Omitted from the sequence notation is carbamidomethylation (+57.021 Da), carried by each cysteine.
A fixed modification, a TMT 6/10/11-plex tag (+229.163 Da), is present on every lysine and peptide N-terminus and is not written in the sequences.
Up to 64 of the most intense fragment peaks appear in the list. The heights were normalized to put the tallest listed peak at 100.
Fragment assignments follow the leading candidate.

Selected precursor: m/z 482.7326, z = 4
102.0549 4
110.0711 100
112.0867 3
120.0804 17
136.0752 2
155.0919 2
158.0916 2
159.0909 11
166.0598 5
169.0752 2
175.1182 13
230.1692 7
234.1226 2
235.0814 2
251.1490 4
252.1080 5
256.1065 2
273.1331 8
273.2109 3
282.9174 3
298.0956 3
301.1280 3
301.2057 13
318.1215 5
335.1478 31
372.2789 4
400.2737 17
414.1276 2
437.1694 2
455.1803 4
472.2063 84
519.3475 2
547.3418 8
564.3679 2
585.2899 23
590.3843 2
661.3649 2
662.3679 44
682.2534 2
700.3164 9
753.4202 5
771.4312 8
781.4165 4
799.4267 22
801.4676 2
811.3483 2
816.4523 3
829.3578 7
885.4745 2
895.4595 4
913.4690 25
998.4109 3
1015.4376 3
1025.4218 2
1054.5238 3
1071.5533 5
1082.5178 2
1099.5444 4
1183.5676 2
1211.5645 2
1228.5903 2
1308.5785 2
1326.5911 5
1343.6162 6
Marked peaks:
* 175.1182 = y1 +R
* 335.1478 = y2 +C
* 472.2063 = y3 +H
* 585.2899 = y4 +I
* 700.3164 = y5 +D
* 829.3578 = y6 +E
* 1015.4376 = y7 +W
* 301.2057 = b1 +A
* 400.2737 = b2 +V
* 547.3418 = b3 +F
* 662.3679 = b4 +D
* 799.4267 = b5 +H
* 913.4690 = b6 +N
* 1099.5444 = b7 +W
* 1228.5903 = b8 +E
* 1343.6162 = b9 +D
* 158.0916 = y1-NH3
* 318.1215 = y2-NH3
* 455.1803 = y3-NH3
* 811.3483 = y6-H2O
* 998.4109 = y7-NH3
* 781.4165 = b5-H2O
* 895.4595 = b6-H2O
* 1082.5178 = b7-NH3
* 1211.5645 = b8-NH3
* 1326.5911 = b9-NH3
* 273.2109 = a1
* 372.2789 = a2
* 519.3475 = a3
* 771.4312 = a5
* 885.4745 = a6
* 1071.5533 = a7
* 251.1490 = IH internal
* 252.1080 = HN internal
* 273.1331 = NW-CO internal
* 298.0956 = HC internal
* 301.1280 = NW internal
* 102.0549 = imm. E
* 110.0711 = imm. H
* 112.0867 = imm. R-NH3
* 120.0804 = imm. F
* 159.0909 = imm. W
* 230.1692 = cleaved tag
Top candidate: AVFDHNWEDIHCR (secure)
Formula: C82[13C]4H123N24[15N]O24S; Calculated monoisotopic mass: 1926.8998 Da; Error: +0.8 ppm; Intensity explained: 91%; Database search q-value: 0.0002

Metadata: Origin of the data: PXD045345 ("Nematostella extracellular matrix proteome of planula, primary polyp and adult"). Species of origin: Nematostella vectensis. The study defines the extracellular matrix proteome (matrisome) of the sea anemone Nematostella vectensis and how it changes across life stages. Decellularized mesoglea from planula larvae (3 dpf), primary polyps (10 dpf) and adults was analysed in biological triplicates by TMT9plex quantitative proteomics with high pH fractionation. Sample details: material: decellularized mesoglea (extracellular matrix). Digestion: trypsin. Measurements were performed with Q Exactive as the instrument.